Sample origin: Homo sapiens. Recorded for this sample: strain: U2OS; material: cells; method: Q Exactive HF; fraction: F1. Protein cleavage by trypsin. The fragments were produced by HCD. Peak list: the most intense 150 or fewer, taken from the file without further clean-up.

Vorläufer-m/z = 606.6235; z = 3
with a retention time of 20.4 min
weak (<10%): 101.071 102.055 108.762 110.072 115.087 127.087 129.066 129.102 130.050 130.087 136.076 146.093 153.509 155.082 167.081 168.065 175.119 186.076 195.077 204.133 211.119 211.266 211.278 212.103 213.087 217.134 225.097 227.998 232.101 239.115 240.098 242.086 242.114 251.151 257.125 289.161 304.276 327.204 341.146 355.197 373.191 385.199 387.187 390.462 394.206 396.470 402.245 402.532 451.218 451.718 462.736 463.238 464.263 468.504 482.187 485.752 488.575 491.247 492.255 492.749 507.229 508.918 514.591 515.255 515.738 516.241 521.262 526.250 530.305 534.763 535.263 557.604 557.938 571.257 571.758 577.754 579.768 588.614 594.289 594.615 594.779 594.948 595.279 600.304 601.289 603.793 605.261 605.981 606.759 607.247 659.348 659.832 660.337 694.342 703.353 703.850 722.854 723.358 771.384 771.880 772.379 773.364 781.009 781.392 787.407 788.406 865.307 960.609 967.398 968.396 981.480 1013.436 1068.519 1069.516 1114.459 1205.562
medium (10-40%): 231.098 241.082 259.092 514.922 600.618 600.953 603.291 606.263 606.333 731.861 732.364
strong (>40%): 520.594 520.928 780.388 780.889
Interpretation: EEPGSLHSGHQEQLNR, 99%
Mods: none | Elemental formula: C74H116N26O28 | Calculated mass: 1816.8452 Da | Explained intensity: 77% | Backbone bonds with an ion: 14 of 15 | Protein's organism: Homo sapiens
Fragment matches:
101.071: Q immonium
102.055: a1
110.072: H immonium
127.087: internal PG-CO
155.082: internal PG
175.119: y1
225.097: internal HS
231.098: a2
232.101: a2 iso1
241.082: b2-H2O
242.086: b2-H2O iso1
242.114: internal PGS
251.151: internal LH
259.092: b2
289.161: y2
355.197: internal PGSL
385.199: y6-H2O(2+)
394.206: y6(2+)
402.245: y3
462.736: y7(2+)
482.187: b5-H2O
491.247: y8(2+)
492.255: internal PGSLH
507.229: b10-H2O(2+)
520.594: y14(3+)
520.928: y14(3+) iso1
521.262: y14(3+) iso2
526.250: y9-NH3(2+)
530.305: y4
534.763: y9(2+)
535.263: y9(2+) iso1
571.257: b11-H2O(2+)
571.758: b11-H2O(2+) iso1
594.289: y10-H2O(2+)
594.779: y10-NH3(2+)
600.618: p-H2O(3+)
600.953: p-NH3(3+)
601.289: p-NH3(3+) iso1
603.291: y10(2+)
603.793: y10(2+) iso1
659.348: y5
659.832: y11(2+)
660.337: y11(2+) iso1
694.342: y12-H2O(2+)
703.353: y12(2+)
703.850: y12(2+) iso1
722.854: y13-H2O(2+)
723.358: y13-H2O(2+) iso1
731.861: y13(2+)
732.364: y13(2+) iso1
771.384: y14-H2O(2+)
771.880: y14-NH3(2+)
772.379: y14-NH3(2+) iso1
780.388: y14(2+)
780.889: y14(2+) iso1
781.392: y14(2+) iso2
787.407: y6
788.406: y6 iso1
981.480: y8
1013.436: b10-H2O
1068.519: y9
1069.516: y9 iso1